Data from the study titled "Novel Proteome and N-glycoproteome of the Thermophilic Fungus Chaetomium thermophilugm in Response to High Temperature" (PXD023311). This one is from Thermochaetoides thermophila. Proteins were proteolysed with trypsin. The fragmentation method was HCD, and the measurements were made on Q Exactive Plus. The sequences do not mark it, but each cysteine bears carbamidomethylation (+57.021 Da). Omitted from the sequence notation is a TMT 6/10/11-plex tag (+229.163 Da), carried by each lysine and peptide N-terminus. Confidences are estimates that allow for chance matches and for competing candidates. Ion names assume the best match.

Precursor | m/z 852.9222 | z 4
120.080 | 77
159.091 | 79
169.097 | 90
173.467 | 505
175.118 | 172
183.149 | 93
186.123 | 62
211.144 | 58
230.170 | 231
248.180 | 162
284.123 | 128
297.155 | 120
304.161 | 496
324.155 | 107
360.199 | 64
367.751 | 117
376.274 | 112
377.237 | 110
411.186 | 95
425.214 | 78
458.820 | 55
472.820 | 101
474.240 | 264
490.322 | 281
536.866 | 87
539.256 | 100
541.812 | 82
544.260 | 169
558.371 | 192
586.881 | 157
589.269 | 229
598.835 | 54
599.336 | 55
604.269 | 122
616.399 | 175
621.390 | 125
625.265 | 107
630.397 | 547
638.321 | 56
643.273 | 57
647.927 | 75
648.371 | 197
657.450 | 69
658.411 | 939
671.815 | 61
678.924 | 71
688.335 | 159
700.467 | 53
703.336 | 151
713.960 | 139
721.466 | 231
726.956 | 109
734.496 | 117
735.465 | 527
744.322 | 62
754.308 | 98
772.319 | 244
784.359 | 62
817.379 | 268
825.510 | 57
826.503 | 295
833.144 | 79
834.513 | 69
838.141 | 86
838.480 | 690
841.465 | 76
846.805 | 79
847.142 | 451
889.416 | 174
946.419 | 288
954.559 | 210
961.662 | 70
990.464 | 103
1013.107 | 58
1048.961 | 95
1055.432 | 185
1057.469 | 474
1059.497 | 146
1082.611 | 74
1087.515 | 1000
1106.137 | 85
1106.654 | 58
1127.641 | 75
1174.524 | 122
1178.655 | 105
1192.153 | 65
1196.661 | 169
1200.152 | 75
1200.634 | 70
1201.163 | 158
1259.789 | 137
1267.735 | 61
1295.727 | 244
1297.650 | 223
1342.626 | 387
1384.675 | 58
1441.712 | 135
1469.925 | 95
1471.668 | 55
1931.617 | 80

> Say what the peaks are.
658.41 (b4), 1057.47 (y19++), 1342.63 (y12), 826.50 (b6), 946.42 (y8), 490.32 (b2), 817.38 (y7), 474.24 (y4), 1295.73 (b10), 230.17 (cleaved tag), 589.27 (y5), 954.56 (b7), 175.12 (y1), 1196.66 (b9), 688.34 (y6), 1059.50 (y9), 284.12 (int(PAD)), 1174.52 (y10), 297.16 (int(PAQ)), 377.24 (b1), 324.16 (int(PPE)), 1178.66 (b9-H2O), 539.26 (int(PAQQN)), 1048.96 (y19-NH3++), 411.19 (int(PPES)), 425.21 (int(PAQQ)), 120.08 (immonium F), 1082.61 (b8), 360.20 (y3), 671.82 (y12++), 1267.74 (a10), 643.27 (int(PPESMT)), 638.32 (int(PAQQNV)), 1471.67 (y13)

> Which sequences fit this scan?
FLPAPAQQNVPPESMTEPADLEEVDNANR, probability 0.99

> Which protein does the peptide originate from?
Mitochondrial protein import protein mas5-like protein (CTHT_0067190, G0SGQ5, Chaetomium thermophilum), residues 361 to 389.

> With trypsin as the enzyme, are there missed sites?
No missed cleavages.

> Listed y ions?
y1, y3, y4, y5, y6, y7, y8, y9, y10, y12, y13 and y19.